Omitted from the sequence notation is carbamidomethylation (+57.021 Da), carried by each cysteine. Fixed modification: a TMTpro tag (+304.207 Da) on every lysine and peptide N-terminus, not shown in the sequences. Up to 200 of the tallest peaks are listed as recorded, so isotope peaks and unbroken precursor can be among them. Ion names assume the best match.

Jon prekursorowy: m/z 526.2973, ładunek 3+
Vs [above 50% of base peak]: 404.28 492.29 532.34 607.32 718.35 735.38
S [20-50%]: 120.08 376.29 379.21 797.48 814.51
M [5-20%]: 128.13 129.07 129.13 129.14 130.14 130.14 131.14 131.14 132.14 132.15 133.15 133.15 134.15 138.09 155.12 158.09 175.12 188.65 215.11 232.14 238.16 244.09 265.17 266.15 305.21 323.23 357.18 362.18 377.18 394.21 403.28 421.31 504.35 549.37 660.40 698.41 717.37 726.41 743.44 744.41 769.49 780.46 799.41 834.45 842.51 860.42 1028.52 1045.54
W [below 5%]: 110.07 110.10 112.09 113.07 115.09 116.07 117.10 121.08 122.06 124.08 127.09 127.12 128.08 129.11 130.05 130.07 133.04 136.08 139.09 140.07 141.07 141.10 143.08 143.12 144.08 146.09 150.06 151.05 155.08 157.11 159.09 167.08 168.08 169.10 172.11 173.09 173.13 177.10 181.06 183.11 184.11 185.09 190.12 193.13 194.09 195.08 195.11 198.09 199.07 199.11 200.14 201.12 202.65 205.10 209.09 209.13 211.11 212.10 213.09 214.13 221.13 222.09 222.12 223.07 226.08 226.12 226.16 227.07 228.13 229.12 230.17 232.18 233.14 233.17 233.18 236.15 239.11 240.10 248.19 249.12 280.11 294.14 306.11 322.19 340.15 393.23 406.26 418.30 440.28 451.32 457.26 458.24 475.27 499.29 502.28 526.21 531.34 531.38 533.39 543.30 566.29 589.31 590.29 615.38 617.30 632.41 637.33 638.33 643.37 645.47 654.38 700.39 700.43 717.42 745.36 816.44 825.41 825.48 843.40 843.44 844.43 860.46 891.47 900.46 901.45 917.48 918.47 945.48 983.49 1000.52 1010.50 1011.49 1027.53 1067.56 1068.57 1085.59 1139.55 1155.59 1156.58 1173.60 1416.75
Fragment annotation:
mz,ion
112.09,immonium R-NH3
120.08,immonium F
121.08,immonium F iso1
127.12,reporter
128.13,reporter
129.11,immonium R
129.13,reporter
129.14,reporter
130.14,reporter
130.14,reporter
131.14,reporter
131.14,reporter
132.14,reporter
132.15,reporter
133.15,reporter
133.15,reporter
134.15,reporter
155.12,T[Dehydrated]V-CO internal
157.11,y1-H2O
158.09,y1-NH3
175.12,y1
177.10,FG-CO internal
183.11,T[Dehydrated]V internal
184.11,QT[Dehydrated]-CO internal
194.09,QT[Dehydrated]-H2O internal
200.14,VQ-CO internal
201.12,DL-CO internal
205.10,FG internal
212.10,QT[Dehydrated] internal
214.13,y2-H2O
215.11,y2-NH3
228.13,VQ internal
229.12,DL internal
232.14,y2
233.14,y2 iso1
244.09,QD internal
305.21,cleaved tag
357.18,QDL internal
362.18,y3-NH3
376.29,a1
379.21,y3
404.28,b1
475.27,y4-NH3
492.29,y4
504.35,a2
532.34,b2
589.31,y5-H2O
590.29,y5-NH3
607.32,y5
632.41,a3
643.37,b3-NH3
660.40,b3
717.37,y6-H2O
718.35,y6-NH3
726.41,b4-NH3
735.38,y6
743.44,b4
814.51,a5
816.44,y7-H2O
825.48,b5-NH3
834.45,y7
842.51,b5
900.46,y8-NH3
917.48,y8
1027.53,y9-H2O
1028.52,y9-NH3
1045.54,y9
1085.59,b7
1155.59,y10-H2O
1156.58,y10-NH3
1173.60,y10
Leading candidate: VQQT[Dehydrated]VQDLFGR (0.90)
Elemental formula: C64[13C]7H114N18[15N]2O20 | Precursor error: +0.4 ppm | Bond coverage: 10 of 10 | Taxon: Rattus norvegicus | Neutral mass: 1575.870 Da | Order not fixed by the main ion series: none

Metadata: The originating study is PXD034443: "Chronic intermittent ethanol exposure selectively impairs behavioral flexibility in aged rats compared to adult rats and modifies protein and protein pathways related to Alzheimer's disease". Taxonomy: Rattus norvegicus. Recorded for this sample: material: hippocampus; time: aged (70 weeks old at start); tmt mix: ethanol gavage and water gavage rats; fraction: 9. Protease: trypsin. For these measurements the instrument was Q Exactive HF.